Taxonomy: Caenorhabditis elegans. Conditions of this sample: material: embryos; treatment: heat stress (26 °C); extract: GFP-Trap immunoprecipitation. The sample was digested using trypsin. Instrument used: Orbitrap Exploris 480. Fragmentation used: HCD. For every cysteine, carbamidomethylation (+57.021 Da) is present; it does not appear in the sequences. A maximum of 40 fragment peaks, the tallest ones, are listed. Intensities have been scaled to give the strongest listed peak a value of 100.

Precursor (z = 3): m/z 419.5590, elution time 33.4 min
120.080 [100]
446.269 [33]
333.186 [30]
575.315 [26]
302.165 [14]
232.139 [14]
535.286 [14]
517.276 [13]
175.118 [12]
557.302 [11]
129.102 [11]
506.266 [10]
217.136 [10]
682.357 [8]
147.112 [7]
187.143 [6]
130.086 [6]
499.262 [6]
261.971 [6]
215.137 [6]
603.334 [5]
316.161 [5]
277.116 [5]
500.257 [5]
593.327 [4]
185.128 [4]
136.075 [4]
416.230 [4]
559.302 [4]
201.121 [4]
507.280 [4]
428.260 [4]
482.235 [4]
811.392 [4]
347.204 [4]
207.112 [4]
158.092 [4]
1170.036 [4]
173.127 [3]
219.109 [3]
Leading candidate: KAFSTFELTGR, 99%
Molecular formula: C57H89N15O17; Calculated monoisotopic mass: 1255.6561 Da; Matched intensity: 71%; Bond coverage: 7 of 10; Protein: Eukaryotic translation initiation factor 3 subunit B (eif-3.B, Q9XWI6); Protein positions: 290-300; Species: Caenorhabditis elegans
Fragment ions:
| m/z | ion |
|---|---|
| 175.118 | y1 |
| 232.139 | y2 |
| 333.186 | y3 |
| 446.269 | y4 |
| 575.315 | y5 |
| 347.204 | b3 |
| 535.286 | b5 |
| 682.357 | b6 |
| 811.392 | b7 |
| 158.092 | y1-NH3 |
| 316.161 | y3-NH3 |
| 428.260 | y4-H2O |
| 557.302 | y5-H2O |
| 416.230 | b4-H2O |
| 517.276 | b5-H2O |
| 187.143 | int LT-CO |
| 215.137 | int LT |
| 277.116 | int FE |
| 120.080 | immonium F |